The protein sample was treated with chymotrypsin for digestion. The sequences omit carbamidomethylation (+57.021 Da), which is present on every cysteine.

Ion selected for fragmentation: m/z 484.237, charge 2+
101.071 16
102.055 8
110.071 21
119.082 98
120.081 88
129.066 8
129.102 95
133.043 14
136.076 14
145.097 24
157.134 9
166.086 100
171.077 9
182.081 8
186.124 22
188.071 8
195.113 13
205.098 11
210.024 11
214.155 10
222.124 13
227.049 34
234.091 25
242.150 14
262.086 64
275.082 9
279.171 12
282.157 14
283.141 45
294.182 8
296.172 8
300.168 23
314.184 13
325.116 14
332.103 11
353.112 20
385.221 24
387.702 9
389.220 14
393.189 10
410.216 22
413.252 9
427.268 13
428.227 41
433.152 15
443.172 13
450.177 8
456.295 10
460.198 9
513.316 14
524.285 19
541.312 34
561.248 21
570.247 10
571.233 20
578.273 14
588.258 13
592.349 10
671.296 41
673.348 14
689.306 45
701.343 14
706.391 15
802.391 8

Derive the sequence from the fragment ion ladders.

Neutral precursor mass: 966.459 Da, from m/z 484.237 at charge 2+.

y series (read from the C-terminus; start 19.018, water plus a proton):
y1 166.086: +147.068 = F
y2 279.171: +113.085 = L/I
y(n) 592.349: +313.178 = a gap that this step does not resolve
y(n) 706.391: +114.042 = N
From the final y ion to the full peptide (MH+): 261.08 = a gap that could be C(+57.02) + T, or M(+15.99) + N

Take a proton (1.007) as the start and read the b series from the N-terminus:
b2 262.086: +261.079 = a gap that could be C(+57.02) + T, or M(+15.99) + N
b4 433.152: +171.066 = a gap that could be G + N
b5 561.248: +128.096 = K
b6 689.306: +128.058 = Q
b7 802.391: +113.085 = L/I
Subtract the last b ion from the whole peptide (MH+, less water): 147.07 = F

From b 433.152, y 592.349 and the neutral mass: 57.03 = G

Putting the steps together: {261.079}NGKQLF. This is not a full sequence. Read L as L or I.

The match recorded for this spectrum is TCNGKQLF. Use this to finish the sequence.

TC(cam) accounts for the 261.079 gap (calc. 261.078).
Peptide mass: 966.459 Da (calculated).

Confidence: 0.99
Peak assignments: 101.07 [immonium Q] | 120.08 [immonium F] | 133.04 [immonium C(cam)] | 166.09 [y1] | 234.09 [a2] | 262.09 [b2] | 279.17 [y2] | 300.17 [internal NGK] | 314.18 [internal GKQ] | 332.10 [internal CNG] | 389.22 [y3-H2O] | 393.19 [b7-NH3 2+] | 427.27 [internal GKQL] | 428.23 [internal NGKQ] | 433.15 [b4] | 460.20 [internal CNGK] | 561.25 [b5] | 592.35 [y5] | 671.30 [b6-H2O] | 689.31 [b6] | 706.39 [y6] | 802.39 [b7]